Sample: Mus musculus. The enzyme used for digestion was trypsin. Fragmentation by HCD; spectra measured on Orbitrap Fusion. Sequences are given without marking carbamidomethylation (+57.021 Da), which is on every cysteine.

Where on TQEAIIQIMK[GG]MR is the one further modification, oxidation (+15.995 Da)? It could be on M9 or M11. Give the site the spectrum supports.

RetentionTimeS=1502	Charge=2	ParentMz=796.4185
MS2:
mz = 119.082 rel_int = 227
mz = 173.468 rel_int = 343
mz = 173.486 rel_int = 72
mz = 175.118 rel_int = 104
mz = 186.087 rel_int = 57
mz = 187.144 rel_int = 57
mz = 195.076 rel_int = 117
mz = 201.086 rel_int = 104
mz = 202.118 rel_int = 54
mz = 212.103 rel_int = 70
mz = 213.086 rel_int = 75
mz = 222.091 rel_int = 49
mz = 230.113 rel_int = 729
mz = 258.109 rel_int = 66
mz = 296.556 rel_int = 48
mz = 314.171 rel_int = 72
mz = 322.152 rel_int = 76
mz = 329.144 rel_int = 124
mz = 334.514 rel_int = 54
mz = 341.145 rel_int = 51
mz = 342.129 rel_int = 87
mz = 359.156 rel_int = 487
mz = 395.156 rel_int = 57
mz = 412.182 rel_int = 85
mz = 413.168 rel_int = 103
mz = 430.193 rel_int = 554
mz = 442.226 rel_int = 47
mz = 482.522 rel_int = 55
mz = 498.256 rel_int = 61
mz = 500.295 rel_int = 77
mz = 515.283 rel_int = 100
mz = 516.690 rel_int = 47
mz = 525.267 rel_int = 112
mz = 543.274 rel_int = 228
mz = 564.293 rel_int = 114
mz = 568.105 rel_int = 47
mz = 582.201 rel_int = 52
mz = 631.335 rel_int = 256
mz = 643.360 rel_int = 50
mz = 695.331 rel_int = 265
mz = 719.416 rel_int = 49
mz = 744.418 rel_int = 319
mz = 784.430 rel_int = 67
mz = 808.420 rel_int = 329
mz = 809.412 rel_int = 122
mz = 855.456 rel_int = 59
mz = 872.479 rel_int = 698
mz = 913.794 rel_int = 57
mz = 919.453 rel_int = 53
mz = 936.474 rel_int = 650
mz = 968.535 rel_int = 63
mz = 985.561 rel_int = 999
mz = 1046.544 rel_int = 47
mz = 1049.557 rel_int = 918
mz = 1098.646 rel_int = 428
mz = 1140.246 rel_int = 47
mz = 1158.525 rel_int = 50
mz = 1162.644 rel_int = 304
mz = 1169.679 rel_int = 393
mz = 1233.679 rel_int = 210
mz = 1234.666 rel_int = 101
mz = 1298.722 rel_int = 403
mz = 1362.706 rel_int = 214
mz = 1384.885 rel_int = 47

Fits M11, not M9: y2 at 322.152 and y3 at 564.293. Assigned site M11: TQEAIIQIMK[GG]M[Oxidation]R.

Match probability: 98%
Assignments: 175.118 y1, 201.086 internal-EA, 202.118 a2, 212.103 b2-H2O, 213.086 b2-NH3, 230.113 b2, 258.109 internal-QE, 314.171 internal-EAI, 322.152 y2, 329.144 internal-QEA, 341.145 b3-H2O, 342.129 b3-NH3, 359.156 b3, 412.182 b4-H2O, 413.168 b4-NH3, 430.193 b4, 442.226 internal-QEAI, 500.295 y3-CH4SO, 515.283 a5, 525.267 b5-H2O, 543.274 b5, 564.293 y3, 631.335 y4-CH4SO, 695.331 y4, 744.418 y5-CH4SO, 784.430 b7, 808.420 y5, 872.479 y6-CH4SO, 919.453 y6-NH3, 936.474 y6, 985.561 y7-CH4SO, 1049.557 y7, 1098.646 y8-CH4SO, 1162.644 y8, 1169.679 y9-CH4SO, 1233.679 y9, 1298.722 y10-CH4SO, 1362.706 y10